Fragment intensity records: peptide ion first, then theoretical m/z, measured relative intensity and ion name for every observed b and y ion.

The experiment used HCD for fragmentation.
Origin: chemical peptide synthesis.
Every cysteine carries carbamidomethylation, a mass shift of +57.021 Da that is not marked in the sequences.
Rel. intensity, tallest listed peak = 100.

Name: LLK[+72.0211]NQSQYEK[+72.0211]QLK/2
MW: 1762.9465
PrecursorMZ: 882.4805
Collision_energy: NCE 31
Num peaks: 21
147.113 51 y1
227.175 39 b2
260.197 27 y2
388.255 30 y3
427.292 62 b3
541.334 16 b4
548.288 1 y8++
588.372 48 y4
669.393 12 b5
717.414 75 y5
752.886 4 b11++
769.396 10 y11++
809.428 7 b12++
880.477 52 y6
1008.536 44 y7
1047.547 3 b8
1095.568 74 y8
1223.627 45 y9
1337.670 100 y10
1504.764 3 b11
1537.786 7 y11

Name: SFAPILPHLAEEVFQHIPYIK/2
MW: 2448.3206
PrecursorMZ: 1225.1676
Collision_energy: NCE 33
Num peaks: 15
147.113 11 y1
235.108 20 b2
260.197 30 y2
306.145 18 b3
403.198 27 b4
423.260 9 y3
516.282 12 b5
520.313 100 y4
629.366 6 b6
633.397 7 y5
976.561 7 b9
1273.694 5 y10
1305.684 6 b12
1404.752 5 b13
1820.969 6 y15

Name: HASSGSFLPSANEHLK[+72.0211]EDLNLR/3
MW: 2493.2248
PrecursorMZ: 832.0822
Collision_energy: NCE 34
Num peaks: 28
175.119 25 y1
209.103 100 b2
288.203 7 y2
296.135 9 b3
440.189 4 b5
480.261 3 y7++
515.330 37 y4
527.221 6 b6
605.333 14 y9++
630.357 16 y5
674.289 10 b7
759.400 23 y6
762.394 26 y12++
787.373 27 b8
854.437 46 y14++
910.979 5 y15++
959.516 45 y7
1042.495 4 b11
1072.600 36 y8
1100.056 6 y19++
1143.572 5 y20++
1209.659 20 y9
1285.581 7 b13
1338.701 6 y10
1452.744 10 y11
1523.781 8 y12
1610.813 7 y13
1707.866 38 y14

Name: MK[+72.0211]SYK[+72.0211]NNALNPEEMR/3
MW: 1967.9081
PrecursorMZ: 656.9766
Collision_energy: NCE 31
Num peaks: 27
175.119 39 y1
306.159 19 y2
331.152 32 y5++
332.164 27 b2
388.174 10 y6++
391.691 2 b5++
419.196 15 b3
435.202 21 y3
448.713 7 b6++
505.734 25 b7++
541.253 48 b8++
564.245 14 y4
582.259 6 b4
597.795 1 b9++
654.816 2 b10++
661.297 100 y5
694.335 1 y11++
767.864 4 b12++
775.340 78 y6
782.375 8 b5
888.424 54 y7
959.461 8 y8
1010.461 5 b7
1073.504 2 y9
1081.498 9 b8
1187.547 1 y10
1194.582 1 b9

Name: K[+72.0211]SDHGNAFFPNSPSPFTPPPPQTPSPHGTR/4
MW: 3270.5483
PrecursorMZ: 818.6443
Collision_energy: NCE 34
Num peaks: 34
175.119 23 y1
284.154 3 y5++
299.135 29 b5++
333.188 4 y3
376.196 4 y7++
456.905 5 y13+++
465.209 14 b8++
538.743 3 b9++
539.275 13 y10++
540.241 6 b4
567.300 9 y5
587.802 86 y11++
636.328 59 y12++
654.332 6 y6
662.334 3 y19+++
684.855 100 y13++
711.306 11 b6
735.378 5 y14++
751.385 48 y7
782.343 28 b7
828.376 9 b15++
852.432 15 y8
929.411 62 b8
980.463 8 b27+++
980.491 8 y9
1049.487 13 b19++
1076.480 88 b9
1098.545 4 y21++
1174.596 48 y11
1271.649 26 y12
1287.575 8 b11
1368.702 36 y13
1374.607 10 b12
1469.750 4 y14

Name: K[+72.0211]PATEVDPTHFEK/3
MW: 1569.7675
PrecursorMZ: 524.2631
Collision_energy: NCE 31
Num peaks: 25
147.113 100 y1
276.155 29 y2
280.645 4 y4++
298.176 24 b2
300.155 12 b5++
331.169 1 y5++
369.213 16 b3
379.695 32 y6++
423.224 29 y3
437.209 11 y7++
486.743 1 y8++
560.283 25 y4
574.783 7 b10++
599.304 47 b5
601.788 5 y10++
648.317 5 b11++
661.330 22 y5
685.833 1 y12++
698.372 12 b6
758.383 51 y6
813.399 29 b7
873.410 24 y7
972.479 6 y8
1202.569 4 y10
1273.606 1 y11

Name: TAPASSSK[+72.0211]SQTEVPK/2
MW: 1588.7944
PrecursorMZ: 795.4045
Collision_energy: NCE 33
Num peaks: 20
147.113 10 y1
173.092 10 b2
244.166 100 y2
270.145 9 b3
341.182 2 b4
343.234 11 y3
472.277 4 y4
515.246 2 b6
538.285 2 y9++
573.324 6 y5
701.383 6 y6
709.362 47 y13++
744.881 3 y14++
788.415 24 y7
988.531 12 y8
1075.563 15 y9
1162.595 23 y10
1249.627 42 y11
1320.664 18 y12
1417.717 13 y13

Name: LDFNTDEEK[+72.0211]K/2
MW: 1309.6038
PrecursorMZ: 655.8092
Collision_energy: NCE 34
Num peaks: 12
147.113 46 y1
229.118 87 b2
347.229 74 y2
376.187 11 b3
411.198 5 y6++
476.271 21 y3
605.314 41 y4
720.341 57 y5
821.389 100 y6
935.432 81 y7
1082.500 86 y8
1197.527 68 y9

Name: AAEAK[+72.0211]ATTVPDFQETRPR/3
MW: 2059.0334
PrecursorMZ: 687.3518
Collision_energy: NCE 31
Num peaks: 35
143.081 40 b2
175.119 10 y1
265.164 1 y4++
272.124 26 b3
343.161 11 b4
393.714 1 y6++
408.709 1 b8++
428.273 1 y3
467.249 21 y7++
524.762 1 y8++
529.320 8 y4
543.277 6 b5
564.283 1 b11++
573.289 26 y9++
614.314 2 b6
622.823 8 y10++
658.363 1 y5
673.347 17 y11++
715.362 4 b7
723.870 54 y12++
759.389 100 y13++
786.422 1 y6
859.447 30 y14++
894.966 25 y15++
915.478 1 b9
933.490 5 y7
943.468 1 b17++
959.487 8 y16++
995.005 1 y17++
1145.570 8 y9
1244.638 1 y10
1274.626 1 b12
1345.686 1 y11
1446.734 1 y12
1517.771 1 y13

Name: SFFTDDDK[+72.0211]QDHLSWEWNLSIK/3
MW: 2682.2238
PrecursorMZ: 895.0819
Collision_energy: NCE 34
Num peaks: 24
147.113 41 y1
235.108 100 b2
260.197 25 y2
347.229 50 y3
382.176 15 b3
460.313 23 y4
483.224 4 b4
574.356 24 y5
713.278 4 b6
760.435 30 y6
889.478 16 y7
928.471 17 y14++
985.984 11 y15++
1043.497 21 y16++
1075.557 22 y8
1101.011 24 y17++
1112.466 7 b17++
1151.535 40 y18++
1162.589 57 y9
1225.069 18 y19++
1275.673 27 y10
1412.732 18 y11
1527.759 14 y12
1655.818 6 y13

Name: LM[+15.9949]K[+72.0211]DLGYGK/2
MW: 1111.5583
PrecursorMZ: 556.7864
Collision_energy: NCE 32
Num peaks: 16
147.113 80 y1
204.134 79 y2
261.127 31 b2
345.181 3 b5++
367.198 23 y3
424.219 50 y4
426.727 8 y7++
461.243 12 b3
500.244 57 y8++
537.303 43 y5
576.270 6 b4
652.330 46 y6
689.354 6 b5
746.375 3 b6
852.446 100 y7
999.482 15 y8

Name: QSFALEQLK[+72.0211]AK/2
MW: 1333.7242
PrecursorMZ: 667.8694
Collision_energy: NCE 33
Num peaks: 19
147.113 18 y1
216.098 24 b2
218.150 29 y2
363.166 20 b3
394.729 1 y6++
418.266 54 y3
434.203 7 b4
451.271 2 y7++
531.350 32 y4
547.287 1 b5
659.409 31 y5
676.330 2 b6
788.451 100 y6
901.535 78 y7
917.473 5 b8
972.572 62 y8
1119.641 44 y9
1188.626 3 b10
1206.673 17 y10